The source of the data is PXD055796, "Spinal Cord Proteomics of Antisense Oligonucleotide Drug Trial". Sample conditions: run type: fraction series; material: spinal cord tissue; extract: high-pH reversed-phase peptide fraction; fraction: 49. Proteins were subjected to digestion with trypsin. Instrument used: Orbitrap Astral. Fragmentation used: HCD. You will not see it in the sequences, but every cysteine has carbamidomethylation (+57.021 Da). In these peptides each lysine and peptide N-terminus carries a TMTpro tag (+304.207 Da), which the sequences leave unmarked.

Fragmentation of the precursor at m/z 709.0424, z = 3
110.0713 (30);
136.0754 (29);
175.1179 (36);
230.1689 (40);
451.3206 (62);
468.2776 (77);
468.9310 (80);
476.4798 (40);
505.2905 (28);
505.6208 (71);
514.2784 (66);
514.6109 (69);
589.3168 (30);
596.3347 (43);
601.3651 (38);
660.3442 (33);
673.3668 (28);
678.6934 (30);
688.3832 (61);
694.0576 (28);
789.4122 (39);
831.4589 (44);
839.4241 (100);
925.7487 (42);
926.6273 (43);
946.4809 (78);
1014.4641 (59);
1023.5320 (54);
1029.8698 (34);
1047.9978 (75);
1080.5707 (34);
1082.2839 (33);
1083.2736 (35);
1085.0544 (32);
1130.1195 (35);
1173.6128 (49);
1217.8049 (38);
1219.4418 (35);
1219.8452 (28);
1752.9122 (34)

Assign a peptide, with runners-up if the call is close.
YQNELAGVDTELLAER [0.99]

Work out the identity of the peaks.
175.1179 (y1), 601.3651 (y5), 831.4589 (y7), 946.4809 (y8), 1173.6128 (y11), 468.2776 (b1), 596.3347 (b2), 839.4241 (b4), 1023.5320 (b6), 1080.5707 (b7), 514.2784 (y9-H2O++), 136.0754 (imm Y)

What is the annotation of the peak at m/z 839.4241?
mz=839.4241; ion=b4; description=the first 4 residues (YQNE), charge 1+